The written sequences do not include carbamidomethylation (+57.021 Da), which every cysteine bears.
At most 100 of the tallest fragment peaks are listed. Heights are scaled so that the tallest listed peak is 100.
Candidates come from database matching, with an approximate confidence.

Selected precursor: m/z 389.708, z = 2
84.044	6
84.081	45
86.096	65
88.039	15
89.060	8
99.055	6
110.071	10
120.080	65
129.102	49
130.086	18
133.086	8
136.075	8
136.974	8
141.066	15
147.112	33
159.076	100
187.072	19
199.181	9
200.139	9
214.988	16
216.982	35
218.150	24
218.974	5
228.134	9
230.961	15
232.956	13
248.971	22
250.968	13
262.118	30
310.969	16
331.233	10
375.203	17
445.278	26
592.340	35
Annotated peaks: {"147.112": "y1", "218.150": "y2", "331.233": "y3", "445.278": "y4", "592.340": "y5", "187.072": "b2", "129.102": "y1-18", "130.086": "y1-17", "200.139": "y2-18", "88.039": "a1", "159.076": "a2", "228.134": "internal NL", "262.118": "internal FN", "375.203": "internal FNL", "84.081": "immonium K-17", "86.096": "immonium L/I", "120.080": "immonium F"}
Possible sequences: {"DAFNLAK": "98%"}
Mods: none
Calculated mass: 777.4021 Da
Intensity explained: 73%
Observed mass: 777.401 Da
Order not shown by the fragments: D1-A2

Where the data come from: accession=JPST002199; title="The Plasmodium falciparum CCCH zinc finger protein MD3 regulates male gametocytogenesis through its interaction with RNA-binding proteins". BioID proximity labelling in gametocytes, streptavidin enrichment of biotinylated proteins, then LC-MS/MS proteomics. Conditions of this sample: organism: Plasmodium falciparum. The proteins underwent trypsin digestion. Acquired with HCD fragmentation.